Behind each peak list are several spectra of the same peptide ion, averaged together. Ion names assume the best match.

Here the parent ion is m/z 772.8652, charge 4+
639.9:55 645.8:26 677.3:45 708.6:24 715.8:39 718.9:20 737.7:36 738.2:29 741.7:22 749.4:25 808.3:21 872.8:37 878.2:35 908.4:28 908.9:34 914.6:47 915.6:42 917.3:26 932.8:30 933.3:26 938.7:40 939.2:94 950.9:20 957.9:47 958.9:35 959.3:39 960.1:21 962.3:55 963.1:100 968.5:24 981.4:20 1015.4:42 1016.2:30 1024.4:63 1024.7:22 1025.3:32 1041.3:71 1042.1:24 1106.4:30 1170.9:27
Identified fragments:
749.4,y7
878.2,y8
1041.3,y9
914.6,y25 3+
808.3,b15 2+
917.3,b17 2+
1024.4,b19 2+
1106.4,b20 2+
1170.9,b21 2+
908.4,b17-H2O 2+ or y25-H2O 3+
Interpretation: ISFPAEFHSQTAVEAAM[Oxidation]TLYEQM[Oxidation]QAAGK (high)
Molecular formula: C135H206N34O45S2 | Intensity explained: 25% | Cleavages seen: 6 of 27 | Protein: 2-methylcitrate dehydratase (prpD, P77243) | Position in protein: 285-312 | Taxon: Escherichia coli

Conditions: Sample: Escherichia coli. Ion dissociation was performed by CID. Fragment m/z values are accurate only to about 0.5.